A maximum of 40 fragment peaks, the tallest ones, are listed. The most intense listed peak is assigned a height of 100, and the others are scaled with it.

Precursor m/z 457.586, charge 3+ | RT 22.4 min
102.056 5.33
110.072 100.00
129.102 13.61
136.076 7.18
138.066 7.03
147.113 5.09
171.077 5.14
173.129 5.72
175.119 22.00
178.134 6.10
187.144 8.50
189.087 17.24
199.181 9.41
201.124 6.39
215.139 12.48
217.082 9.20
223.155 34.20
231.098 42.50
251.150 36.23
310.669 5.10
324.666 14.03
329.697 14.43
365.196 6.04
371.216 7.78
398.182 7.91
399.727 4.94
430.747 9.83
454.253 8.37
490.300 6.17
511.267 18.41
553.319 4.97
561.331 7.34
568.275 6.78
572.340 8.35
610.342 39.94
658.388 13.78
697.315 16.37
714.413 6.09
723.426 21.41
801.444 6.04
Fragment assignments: 110.072 is imm(H), 136.076 is imm(Y), 175.119 is y1, 223.155 is a2, 251.150 is b2, 324.666 is b5(2+), 365.196 is int(GVAH), 398.182 is int(PYH), 430.747 is y8(2+), 454.253 is y4, 511.267 is b4, 553.319 is y5, 610.342 is y6, 723.426 is y7
Best match: HLPYHLGVAHAR
Match confidence: near certain
Modified residues: none; Formula: C63H95N21O14; Matched intensity: 56%; Backbone bonds with an ion: 7 of 11; Species: Myxococcus xanthus

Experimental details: The sample analysed here came from Myxococcus xanthus DK 1622. Sample conditions: strain: DK1622 derivative. Enzyme used for proteolysis: trypsin. Mass spectrometer: Q Exactive.